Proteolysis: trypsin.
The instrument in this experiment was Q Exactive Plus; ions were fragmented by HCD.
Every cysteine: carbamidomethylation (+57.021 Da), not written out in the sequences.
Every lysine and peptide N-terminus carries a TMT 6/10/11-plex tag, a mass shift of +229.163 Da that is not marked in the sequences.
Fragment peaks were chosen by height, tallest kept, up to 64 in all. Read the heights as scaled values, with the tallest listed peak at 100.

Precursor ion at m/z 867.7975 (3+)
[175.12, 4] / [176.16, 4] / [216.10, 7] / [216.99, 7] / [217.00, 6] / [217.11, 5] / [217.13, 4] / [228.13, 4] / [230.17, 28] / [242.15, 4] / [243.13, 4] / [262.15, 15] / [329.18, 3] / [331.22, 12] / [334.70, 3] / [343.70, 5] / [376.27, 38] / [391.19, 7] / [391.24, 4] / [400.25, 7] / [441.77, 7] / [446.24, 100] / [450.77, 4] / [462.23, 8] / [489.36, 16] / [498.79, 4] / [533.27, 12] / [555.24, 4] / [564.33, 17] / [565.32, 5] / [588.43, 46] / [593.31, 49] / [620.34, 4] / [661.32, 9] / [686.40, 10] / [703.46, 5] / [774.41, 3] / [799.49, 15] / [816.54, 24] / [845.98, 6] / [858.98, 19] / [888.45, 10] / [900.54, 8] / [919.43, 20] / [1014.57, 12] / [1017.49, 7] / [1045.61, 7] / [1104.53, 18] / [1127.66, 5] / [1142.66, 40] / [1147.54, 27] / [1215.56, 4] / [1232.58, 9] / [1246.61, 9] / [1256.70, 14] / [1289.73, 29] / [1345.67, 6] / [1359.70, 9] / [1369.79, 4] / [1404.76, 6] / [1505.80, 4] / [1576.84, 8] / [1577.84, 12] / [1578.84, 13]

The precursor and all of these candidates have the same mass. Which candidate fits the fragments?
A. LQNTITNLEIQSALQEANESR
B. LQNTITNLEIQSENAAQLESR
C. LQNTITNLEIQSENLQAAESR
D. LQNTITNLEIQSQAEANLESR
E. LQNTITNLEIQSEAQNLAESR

C.

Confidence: 99%
Labelled peaks: 175.12 [y(1)+], 230.17 [whole tag], 262.15 [y(2)+], 329.18 [internal NTI], 391.19 [y(3)+], 462.23 [y(4)+], 533.27 [y(5)+], 661.32 [y(6)+], 686.40 [b(4)+], 774.41 [y(7)+], 799.49 [b(5)+], 888.45 [y(8)+], 900.54 [b(6)+], 1014.57 [b(7)+], 1017.49 [y(9)+], 1104.53 [y(10)+], 1127.66 [b(8)+], 1215.56 [y(11)-NH3+], 1232.58 [y(11)+], 1256.70 [b(9)+], 1345.67 [y(12)+], 1369.79 [b(10)+]